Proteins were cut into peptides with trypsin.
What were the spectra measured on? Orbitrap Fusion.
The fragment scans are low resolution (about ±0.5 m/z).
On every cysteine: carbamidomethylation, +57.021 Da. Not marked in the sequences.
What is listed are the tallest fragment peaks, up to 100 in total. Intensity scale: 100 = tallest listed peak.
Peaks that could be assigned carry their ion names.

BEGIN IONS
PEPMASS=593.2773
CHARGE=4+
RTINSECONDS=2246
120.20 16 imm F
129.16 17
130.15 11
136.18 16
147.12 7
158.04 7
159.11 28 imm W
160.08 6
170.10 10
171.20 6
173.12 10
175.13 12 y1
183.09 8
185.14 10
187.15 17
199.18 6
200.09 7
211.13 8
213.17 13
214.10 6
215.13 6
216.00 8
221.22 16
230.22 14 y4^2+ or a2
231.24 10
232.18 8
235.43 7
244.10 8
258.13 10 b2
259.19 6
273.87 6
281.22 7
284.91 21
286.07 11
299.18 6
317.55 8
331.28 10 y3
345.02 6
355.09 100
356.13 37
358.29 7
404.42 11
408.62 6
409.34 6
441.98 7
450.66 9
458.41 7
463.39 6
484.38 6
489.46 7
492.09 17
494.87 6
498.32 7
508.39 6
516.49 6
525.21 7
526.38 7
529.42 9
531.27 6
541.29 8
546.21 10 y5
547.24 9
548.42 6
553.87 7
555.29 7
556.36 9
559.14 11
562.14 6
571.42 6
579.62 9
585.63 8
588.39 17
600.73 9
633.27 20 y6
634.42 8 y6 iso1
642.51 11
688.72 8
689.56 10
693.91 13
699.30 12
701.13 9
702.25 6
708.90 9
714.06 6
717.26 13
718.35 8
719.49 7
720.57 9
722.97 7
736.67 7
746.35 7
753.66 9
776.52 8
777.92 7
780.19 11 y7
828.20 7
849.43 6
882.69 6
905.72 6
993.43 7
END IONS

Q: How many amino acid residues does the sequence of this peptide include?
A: 20 residues long.

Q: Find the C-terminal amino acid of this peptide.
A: Residue: arginine (R).

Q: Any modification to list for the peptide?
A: No reportable modification.

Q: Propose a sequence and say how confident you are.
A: {"WAQSQDGFEHKEFFSSQVGR": "99%"}

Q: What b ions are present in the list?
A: b2.